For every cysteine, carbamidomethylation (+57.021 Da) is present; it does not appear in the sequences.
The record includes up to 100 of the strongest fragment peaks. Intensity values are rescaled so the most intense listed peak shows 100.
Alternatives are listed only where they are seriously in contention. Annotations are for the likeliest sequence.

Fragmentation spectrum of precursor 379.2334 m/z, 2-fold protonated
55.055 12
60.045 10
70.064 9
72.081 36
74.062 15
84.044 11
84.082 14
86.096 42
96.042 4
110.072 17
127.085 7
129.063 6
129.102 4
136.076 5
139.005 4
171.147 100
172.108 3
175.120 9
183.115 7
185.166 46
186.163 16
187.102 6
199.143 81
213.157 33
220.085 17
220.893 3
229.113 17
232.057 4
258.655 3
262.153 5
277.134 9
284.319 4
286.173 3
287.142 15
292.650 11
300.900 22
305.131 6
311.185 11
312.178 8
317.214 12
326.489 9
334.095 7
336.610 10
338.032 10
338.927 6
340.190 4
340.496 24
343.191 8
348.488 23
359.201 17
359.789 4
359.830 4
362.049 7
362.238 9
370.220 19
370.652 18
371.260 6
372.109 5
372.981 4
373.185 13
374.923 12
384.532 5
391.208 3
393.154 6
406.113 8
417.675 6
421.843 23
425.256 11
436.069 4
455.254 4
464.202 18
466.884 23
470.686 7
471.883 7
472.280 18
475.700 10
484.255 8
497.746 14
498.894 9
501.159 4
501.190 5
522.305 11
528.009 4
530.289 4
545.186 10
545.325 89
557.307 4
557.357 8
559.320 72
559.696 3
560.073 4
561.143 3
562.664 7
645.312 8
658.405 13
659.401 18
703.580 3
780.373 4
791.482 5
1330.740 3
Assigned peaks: 175.120 -> y_1 +R | 262.153 -> y_2 +S | 359.201 -> y_3 +P | 472.280 -> y_4 +L | 559.320 -> y_5 +S | 199.143 -> b_2 +VV | 286.173 -> b_3 +S | 455.254 -> y_4-NH3 | 171.147 -> a_2 | 370.220 -> precursor-H2O++ | 60.045 -> immonium S | 70.064 -> immonium P | 72.081 -> immonium V | 86.096 -> immonium L/I
Proposed peptide: VVSLPSR
P(correct): 0.95
Chemical formula: C33H60N10O10 | Theoretical neutral mass: 756.4494 Da | Precursor mass error: +3.8 ppm | Matched intensity: 32% | Residues whose order the peaks leave open: none

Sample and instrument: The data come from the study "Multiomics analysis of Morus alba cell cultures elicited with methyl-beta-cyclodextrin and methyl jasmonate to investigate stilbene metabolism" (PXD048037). Sample from Morus alba. Experimental condition: material: suspension culture cells; extract: total protein, phenol extraction, tryptic digest. Peptides were produced with trypsin as the protease. The measurements used 6550 iFunnel Q-TOF LC/MS as the mass spectrometer and CID for fragmentation.